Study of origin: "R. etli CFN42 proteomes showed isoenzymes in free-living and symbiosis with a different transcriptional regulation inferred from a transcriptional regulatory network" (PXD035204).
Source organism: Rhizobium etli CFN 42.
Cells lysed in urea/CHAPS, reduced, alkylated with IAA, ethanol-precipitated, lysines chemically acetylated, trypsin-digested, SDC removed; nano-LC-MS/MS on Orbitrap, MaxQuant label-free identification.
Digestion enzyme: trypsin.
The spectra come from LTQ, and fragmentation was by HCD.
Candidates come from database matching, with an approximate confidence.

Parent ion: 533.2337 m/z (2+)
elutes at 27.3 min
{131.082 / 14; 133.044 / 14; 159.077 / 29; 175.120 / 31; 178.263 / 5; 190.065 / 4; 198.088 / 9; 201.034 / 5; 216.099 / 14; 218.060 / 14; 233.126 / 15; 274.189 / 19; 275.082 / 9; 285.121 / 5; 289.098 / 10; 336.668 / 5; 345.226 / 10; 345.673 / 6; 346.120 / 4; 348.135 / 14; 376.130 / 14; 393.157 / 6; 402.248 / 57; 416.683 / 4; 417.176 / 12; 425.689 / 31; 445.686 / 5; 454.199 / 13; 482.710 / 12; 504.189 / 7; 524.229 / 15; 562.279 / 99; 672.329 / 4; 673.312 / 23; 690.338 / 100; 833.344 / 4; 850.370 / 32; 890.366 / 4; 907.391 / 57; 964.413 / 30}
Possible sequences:
* TGGC(+57.02)QC(+57.02)GAVR (confidence 99%)
Chemical formula: C39H68N16O15S2; Matched intensity: 94%; Backbone bonds with an ion: 9 of 9; Protein: Hypothetical conserved protein (RHE_CH01421, Q2KAB2); Species: Rhizobium etli; Neutral mass: 1064.453 Da; Order taken from the database: none
Assigned peaks:
131.08,a(2)
133.04,immonium C(cam)
159.08,b(2)
175.12,y(1)
190.07,int GC(+57.02)-CO
198.09,b(3)-H2O
216.10,b(3)
218.06,int GC(+57.02)
274.19,y(2)
275.08,int GGC(+57.02)
289.10,int C(+57.02)Q
345.23,y(3)
345.67,y(6)(2+)
346.12,int GC(+57.02)Q
348.14,a(4)
376.13,b(4)
402.25,y(4)
417.18,y(7)-NH3(2+)
425.69,y(7)(2+)
445.69,y(8)-NH3(2+)
454.20,y(8)(2+)
482.71,y(9)(2+)
504.19,b(5)
524.23,precursor-H2O(2+)
562.28,y(5)
673.31,y(6)-NH3
690.34,y(6)
833.34,y(7)-NH3
850.37,y(7)
890.37,y(8)-NH3
907.39,y(8)
964.41,y(9)